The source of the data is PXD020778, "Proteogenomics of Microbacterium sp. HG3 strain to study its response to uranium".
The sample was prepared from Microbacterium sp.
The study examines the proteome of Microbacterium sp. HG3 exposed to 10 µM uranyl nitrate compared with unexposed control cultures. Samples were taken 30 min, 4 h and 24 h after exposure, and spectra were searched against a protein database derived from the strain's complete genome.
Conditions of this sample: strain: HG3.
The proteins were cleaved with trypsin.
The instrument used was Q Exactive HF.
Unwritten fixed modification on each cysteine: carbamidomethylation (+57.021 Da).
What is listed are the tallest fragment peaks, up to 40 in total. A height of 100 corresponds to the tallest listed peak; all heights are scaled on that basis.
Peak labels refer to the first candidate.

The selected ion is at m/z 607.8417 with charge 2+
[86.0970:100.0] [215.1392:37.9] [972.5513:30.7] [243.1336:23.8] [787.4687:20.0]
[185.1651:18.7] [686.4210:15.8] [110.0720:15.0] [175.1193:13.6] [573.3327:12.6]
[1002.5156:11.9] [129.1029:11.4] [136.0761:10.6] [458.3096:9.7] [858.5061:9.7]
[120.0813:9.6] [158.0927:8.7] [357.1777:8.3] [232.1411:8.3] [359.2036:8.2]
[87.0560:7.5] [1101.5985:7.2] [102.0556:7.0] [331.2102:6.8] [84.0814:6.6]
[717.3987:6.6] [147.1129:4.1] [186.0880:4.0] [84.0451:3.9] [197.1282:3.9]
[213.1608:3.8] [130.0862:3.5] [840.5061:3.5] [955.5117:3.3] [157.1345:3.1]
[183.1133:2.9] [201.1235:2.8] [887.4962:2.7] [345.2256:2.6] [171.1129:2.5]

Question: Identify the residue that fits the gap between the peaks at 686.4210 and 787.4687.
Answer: A gap of 101.0477 fits threonine (T), residue mass 101.0477.

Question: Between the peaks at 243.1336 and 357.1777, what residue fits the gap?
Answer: Observed difference: 114.0441. Matching residue: asparagine (N). Residue mass: 114.0429.

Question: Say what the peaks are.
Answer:
- y1, 175.12
- y2, 232.14
- y3, 345.23
- y4, 458.31
- y5, 573.33
- y6, 686.42
- y7, 787.47
- y8, 858.51
- y9, 972.55
- y10, 1101.60
- b2, 243.13
- b3, 357.18
- y1-NH3, 158.09
- a2, 215.14
- int(LG), 171.11
- int(NA), 186.09
- imm E-H2O, 84.05
- imm L/I, 86.10
- imm N, 87.06
- imm E, 102.06

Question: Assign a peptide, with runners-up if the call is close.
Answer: LENATLDLLGR
Probability: 99%

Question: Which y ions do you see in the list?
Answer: y1, y2, y3, y4, y5, y6, y7, y8, y9 and y10.

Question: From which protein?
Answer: Chaperonin GroEL (groL1, A0A4Y4B5C9, Microbacterium maritypicum), residues 307 to 317; number of other genes with the same peptide: 1.